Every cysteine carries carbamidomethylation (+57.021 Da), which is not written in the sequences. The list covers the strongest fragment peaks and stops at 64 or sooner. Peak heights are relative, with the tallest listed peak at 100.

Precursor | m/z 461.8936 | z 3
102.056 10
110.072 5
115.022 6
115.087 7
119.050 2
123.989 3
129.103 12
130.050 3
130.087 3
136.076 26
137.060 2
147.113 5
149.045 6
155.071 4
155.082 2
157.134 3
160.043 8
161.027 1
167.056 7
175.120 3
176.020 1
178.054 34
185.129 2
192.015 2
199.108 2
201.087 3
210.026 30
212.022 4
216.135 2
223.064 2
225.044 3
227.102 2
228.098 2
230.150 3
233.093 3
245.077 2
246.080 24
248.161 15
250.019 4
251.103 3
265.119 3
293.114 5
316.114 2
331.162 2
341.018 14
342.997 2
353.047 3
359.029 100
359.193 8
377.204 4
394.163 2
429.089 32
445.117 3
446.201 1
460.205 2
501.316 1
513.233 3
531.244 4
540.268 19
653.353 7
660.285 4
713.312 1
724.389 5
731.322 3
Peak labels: 102.056 is imm. E; 129.103 is y1-H2O; 130.087 is y1-NH3; 136.076 is imm. Y; 147.113 is y1; 199.108 is b2-NH3; 216.135 is b2; 230.150 is y2-H2O; 248.161 is y2; 316.114 is DEA internal; 331.162 is b3; 359.193 is y3-H2O; 377.204 is y3; 394.163 is YQ[Deamidated]T internal; 460.205 is b4; 513.233 is b5-H2O; 531.244 is b5; 540.268 is y4; 653.353 is y5; 660.285 is b6; 713.312 is b7-H2O; 724.389 is y6; 731.322 is b7
Candidate: SKDEAEALYQ[Deamidated]TK, probability 0.99
Modified residues: deamidation on Q10; Mass error: +1.8 ppm; Cleavages seen: 10 of 11; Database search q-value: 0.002; Protein match: Keratin, type II cytoskeletal 1b (KRT77, Q7Z794); Species: Homo sapiens; Measured neutral mass: 1382.659 Da

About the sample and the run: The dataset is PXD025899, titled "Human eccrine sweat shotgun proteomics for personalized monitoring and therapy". The sample analysed here came from Homo sapiens. Sample details: material: eccrine sweat; clinical group: healthy. The protease used was trypsin. The instrument used was Q Exactive Plus. Charge deconvolution was applied to those fragments whose charge was readable.